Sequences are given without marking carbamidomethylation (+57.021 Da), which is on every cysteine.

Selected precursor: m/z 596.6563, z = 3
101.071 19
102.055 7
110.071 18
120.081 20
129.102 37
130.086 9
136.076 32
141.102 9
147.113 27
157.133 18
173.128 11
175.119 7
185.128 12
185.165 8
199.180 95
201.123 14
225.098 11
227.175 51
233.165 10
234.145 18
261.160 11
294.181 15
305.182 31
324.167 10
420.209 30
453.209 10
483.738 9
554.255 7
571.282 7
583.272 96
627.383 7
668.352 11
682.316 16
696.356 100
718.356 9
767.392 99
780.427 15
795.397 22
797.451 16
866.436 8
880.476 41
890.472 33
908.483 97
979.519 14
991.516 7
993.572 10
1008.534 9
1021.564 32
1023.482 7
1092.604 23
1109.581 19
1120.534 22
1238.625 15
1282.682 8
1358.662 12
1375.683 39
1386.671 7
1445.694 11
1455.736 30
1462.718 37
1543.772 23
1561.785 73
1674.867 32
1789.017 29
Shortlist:
#1 LLVSHETQLAIYDASK [0.99]
Monoisotopic mass: 1786.9465 Da
Precursor error: +0.3 ppm
Peaks accounted for: 101.07 = Imm-Q; 102.06 = Imm-E; 110.07 = Imm-H; 129.10 = y1-H2O+; 130.09 = y1-NH3+; 136.08 = Imm-Y; 147.11 = y1+; 157.13 = internal-LA-CO; 185.13 = internal-LA; 199.18 = a2+; 225.10 = internal-SH; 227.18 = b2+; 234.15 = y2+; 305.18 = y3+; 324.17 = internal-VSH; 420.21 = y4+; 453.21 = internal-VSHE; 583.27 = y5+; 696.36 = y6+; 767.39 = y7+; 780.43 = b7+; 880.48 = y8+; 890.47 = b8-H2O+; 908.48 = b8+; 991.52 = y9-NH3+; 993.57 = a9+; 1008.53 = y9+; 1021.56 = b9+; 1092.60 = b10+; 1109.58 = y10+; 1238.63 = y11+; 1358.66 = y12-NH3+; 1375.68 = y12+; 1445.69 = y13-NH3+; 1462.72 = y13+; 1543.77 = y14-H2O+; 1561.79 = y14+; 1674.87 = y15+

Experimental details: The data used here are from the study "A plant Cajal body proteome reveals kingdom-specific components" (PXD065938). The sample material stems from Nicotiana benthamiana. Sample details: material: leaf nuclear fractions and isolated Cajal bodies; extract: fluorescence-activated sorted nuclei and particles, crosslink reversed; method: label-free, Orbitrap Exploris 480, top20 HCD; pooled peak list. The digest was prepared with trypsin. Note that fragments of known charge are reported as if singly charged.